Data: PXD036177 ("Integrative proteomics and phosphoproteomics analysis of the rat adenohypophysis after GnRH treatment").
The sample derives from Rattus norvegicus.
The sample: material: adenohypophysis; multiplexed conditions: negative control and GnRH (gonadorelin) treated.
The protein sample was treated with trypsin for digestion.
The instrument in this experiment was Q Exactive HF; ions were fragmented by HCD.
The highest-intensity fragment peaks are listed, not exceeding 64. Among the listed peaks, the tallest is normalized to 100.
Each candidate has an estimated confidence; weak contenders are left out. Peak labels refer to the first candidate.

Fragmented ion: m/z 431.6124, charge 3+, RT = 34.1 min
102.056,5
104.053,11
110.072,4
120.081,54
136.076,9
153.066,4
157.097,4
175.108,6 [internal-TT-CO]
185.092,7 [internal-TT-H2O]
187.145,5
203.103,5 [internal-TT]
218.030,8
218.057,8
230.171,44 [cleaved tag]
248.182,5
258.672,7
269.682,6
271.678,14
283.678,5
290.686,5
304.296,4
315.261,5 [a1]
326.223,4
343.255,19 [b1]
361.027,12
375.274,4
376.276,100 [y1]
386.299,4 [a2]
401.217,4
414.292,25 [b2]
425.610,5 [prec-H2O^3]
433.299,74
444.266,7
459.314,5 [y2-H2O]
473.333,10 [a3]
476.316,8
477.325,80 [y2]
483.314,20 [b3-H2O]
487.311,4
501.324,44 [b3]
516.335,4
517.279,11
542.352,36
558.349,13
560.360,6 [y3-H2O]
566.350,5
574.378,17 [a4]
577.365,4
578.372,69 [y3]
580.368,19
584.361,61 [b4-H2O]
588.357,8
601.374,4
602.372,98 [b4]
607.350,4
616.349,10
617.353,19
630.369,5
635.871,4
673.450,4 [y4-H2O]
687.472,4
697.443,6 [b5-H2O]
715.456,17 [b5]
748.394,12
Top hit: [TMT6plex]-LASTLTTK[TMT6plex] (confidence 99%)
PTMs: a TMT 6/10/11-plex tag on the N-terminus and a TMT 6/10/11-plex tag on K8 | Elemental formula: C52[13C]8H107N11[15N]2O17 | Precursor mass error: +2.8 ppm | Organism: Rattus norvegicus | Neutral mass: 1291.815 Da